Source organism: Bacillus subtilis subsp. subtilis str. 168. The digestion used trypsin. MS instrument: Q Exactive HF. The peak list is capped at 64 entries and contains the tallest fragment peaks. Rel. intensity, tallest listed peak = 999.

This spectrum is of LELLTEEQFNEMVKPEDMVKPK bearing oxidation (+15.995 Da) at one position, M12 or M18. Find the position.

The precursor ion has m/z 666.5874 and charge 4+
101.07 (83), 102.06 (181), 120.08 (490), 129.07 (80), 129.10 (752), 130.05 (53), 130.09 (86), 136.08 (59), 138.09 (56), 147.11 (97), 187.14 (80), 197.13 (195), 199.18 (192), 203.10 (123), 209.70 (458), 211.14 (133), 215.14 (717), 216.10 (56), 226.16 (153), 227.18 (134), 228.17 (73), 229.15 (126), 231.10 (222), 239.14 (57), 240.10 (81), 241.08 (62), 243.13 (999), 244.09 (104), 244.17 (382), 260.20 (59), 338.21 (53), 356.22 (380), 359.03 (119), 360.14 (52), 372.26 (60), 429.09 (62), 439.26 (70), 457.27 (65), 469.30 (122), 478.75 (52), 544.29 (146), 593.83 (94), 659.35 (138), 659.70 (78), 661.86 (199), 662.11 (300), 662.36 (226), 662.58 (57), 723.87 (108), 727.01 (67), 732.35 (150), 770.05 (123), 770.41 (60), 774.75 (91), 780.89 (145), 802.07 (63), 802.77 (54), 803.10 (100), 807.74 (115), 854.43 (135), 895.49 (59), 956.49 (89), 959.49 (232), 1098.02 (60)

site: M18 | peptide: LELLTEEQFNEMVKPEDM[Oxidation]VKPK. y_9^2 at 544.29, y_10^2 at 593.83 and y_8 at 959.49 can be explained by M18 but not by M12.

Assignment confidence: high
Peak identities: b_2 = 243.13; y_1-H2O = 129.10; a_2 = 215.14; imm F = 120.08; y_2 = 244.17; b_3 = 356.22; y_8 = 959.49; int(TE) = 231.10; int(LL-CO) = 199.18; imm E = 102.06; y_2-H2O = 226.16; y_18^3 = 732.35; y_9^2 = 544.29; y_13^2 = 780.89; y_11^2 = 659.35; y_14^2 = 854.43; int(LL) = 227.18; int(TE-CO) = 203.10; y_19^3 = 770.05; b_4 = 469.30; y_20^3 = 807.74; y_12^2 = 723.87; int(NE) = 244.09; y_1 = 147.11; y_10^2 = 593.83; b_8 = 956.49; y_1-NH3 = 130.09; imm Q = 101.07; int(VK) = 228.17; int(ELLT) = 457.27; y_18^2 = 1098.02; y_3 = 372.26; y_8-CH4SO = 895.49; int(NE-CO) = 216.10; b_3-H2O = 338.21; int(TEE) = 360.14